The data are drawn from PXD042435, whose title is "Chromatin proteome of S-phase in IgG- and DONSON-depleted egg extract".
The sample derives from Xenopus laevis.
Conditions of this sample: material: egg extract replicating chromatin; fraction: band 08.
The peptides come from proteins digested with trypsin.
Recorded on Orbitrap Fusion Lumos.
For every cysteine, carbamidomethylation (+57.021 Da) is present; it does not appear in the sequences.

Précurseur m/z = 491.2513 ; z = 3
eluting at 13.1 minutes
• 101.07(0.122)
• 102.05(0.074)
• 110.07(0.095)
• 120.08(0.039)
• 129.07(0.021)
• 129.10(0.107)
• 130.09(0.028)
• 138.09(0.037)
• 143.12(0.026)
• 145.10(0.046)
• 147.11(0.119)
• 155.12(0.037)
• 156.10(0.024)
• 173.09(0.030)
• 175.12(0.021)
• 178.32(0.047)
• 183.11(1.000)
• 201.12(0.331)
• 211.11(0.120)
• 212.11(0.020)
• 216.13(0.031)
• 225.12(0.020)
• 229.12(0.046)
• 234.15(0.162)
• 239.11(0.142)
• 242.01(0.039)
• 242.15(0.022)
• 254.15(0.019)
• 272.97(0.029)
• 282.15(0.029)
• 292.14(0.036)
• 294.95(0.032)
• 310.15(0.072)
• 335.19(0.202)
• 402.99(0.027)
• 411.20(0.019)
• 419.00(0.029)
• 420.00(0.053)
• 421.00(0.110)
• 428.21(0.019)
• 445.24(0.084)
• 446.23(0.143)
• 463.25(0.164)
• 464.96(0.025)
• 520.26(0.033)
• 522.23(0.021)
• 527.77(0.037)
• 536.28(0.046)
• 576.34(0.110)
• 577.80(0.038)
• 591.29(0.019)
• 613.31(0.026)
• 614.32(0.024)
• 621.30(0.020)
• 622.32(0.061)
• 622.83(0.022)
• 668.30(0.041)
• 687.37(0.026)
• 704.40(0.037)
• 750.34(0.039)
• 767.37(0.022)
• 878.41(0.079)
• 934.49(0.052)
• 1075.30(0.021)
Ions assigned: 147.11 is y1, 234.15 is y2, 335.19 is y3, 463.25 is y4, 576.34 is y5, 704.40 is y6, 934.49 is y8, 536.28 is y9^2+, 622.32 is y11^2+, 229.12 is b2, 129.10 is y1-H2O, 130.09 is y1-NH3, 216.13 is y2-H2O, 445.24 is y4-H2O, 446.23 is y4-NH3, 687.37 is y6-NH3, 527.77 is y9-NH3^2+, 577.80 is y10-H2O^2+, 211.11 is b2-H2O, 282.15 is b3-H2O, 520.26 is b5-H2O, 621.30 is b6-H2O, 750.34 is b7-H2O, 878.41 is b8-H2O, 102.05 is a1, 201.12 is a2, 145.10 is int AT-CO, 173.09 is int AT, 239.11 is int TH, 242.15 is int QI, 292.14 is int ATH-H2O, 310.15 is int ATH, 411.20 is int ATHT, 101.07 is imm. Q, 110.07 is imm. H
Suggested sequence: EVATHTEQIQTSK (prob. 99%)
Elemental formula: C61H102N18O24
Monoisotopic mass: 1470.7314 Da
Precursor error: +0.4 ppm
Explained intensity: 60%
Neutral mass: 1470.732 Da